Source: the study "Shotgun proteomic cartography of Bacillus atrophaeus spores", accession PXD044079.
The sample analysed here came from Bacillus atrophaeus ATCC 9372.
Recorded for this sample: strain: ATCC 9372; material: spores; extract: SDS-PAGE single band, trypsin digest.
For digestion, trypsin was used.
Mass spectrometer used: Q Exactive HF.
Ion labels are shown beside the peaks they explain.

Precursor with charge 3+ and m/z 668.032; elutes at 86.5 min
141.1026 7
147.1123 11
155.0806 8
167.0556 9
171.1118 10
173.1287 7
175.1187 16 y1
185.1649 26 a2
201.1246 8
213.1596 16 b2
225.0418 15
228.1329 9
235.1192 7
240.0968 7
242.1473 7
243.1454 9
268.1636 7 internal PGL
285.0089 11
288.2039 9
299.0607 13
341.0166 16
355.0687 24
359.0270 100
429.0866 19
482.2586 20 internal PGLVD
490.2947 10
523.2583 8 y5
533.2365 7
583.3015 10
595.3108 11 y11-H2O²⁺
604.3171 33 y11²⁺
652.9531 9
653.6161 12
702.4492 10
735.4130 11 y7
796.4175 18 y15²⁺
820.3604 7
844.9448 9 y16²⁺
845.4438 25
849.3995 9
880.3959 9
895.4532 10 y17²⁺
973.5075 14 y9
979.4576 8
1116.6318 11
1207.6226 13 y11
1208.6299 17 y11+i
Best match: LVTPGLVDPHTHLVFGGSR - fairly high, 90%
Modified residues: none
Calculated monoisotopic mass: 2001.0796 Da
Intensity explained: 35%
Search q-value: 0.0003
Protein match: Imidazolonepropionase (hutI, A0ABN3ZFY3)